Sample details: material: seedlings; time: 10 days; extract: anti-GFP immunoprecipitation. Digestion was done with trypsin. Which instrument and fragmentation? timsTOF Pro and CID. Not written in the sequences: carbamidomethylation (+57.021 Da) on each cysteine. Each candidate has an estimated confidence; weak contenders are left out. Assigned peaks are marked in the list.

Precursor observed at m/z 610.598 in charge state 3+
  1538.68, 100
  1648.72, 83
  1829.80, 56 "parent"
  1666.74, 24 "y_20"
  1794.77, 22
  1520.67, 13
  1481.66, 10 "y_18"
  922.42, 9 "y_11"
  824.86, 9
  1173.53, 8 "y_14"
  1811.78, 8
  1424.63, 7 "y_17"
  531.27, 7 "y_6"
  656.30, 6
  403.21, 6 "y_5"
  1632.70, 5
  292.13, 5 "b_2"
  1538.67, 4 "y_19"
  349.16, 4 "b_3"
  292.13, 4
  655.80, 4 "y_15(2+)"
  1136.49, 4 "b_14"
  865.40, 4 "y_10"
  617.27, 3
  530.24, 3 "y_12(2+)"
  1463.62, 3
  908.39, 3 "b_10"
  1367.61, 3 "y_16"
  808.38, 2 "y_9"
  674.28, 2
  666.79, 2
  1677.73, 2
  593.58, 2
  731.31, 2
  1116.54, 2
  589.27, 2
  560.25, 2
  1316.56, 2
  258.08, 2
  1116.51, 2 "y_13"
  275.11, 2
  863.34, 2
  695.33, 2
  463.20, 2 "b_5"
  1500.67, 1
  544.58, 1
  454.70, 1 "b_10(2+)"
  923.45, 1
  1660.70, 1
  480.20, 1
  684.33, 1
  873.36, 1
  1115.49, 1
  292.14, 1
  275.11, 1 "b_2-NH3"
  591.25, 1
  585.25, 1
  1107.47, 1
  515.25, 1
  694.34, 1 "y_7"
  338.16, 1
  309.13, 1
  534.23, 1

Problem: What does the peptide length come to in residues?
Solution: Residues: 21.

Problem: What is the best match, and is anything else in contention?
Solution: YQGGGGHGGHGGGGYQGGGGR, probability 99%

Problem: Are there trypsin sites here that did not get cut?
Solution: There are none.

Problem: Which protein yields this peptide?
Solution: Glycine-rich protein 3 short isoform (GRP3S, Q9ZSJ6), residues 52 to 72; the same sequence is also encoded elsewhere (other genes: 2).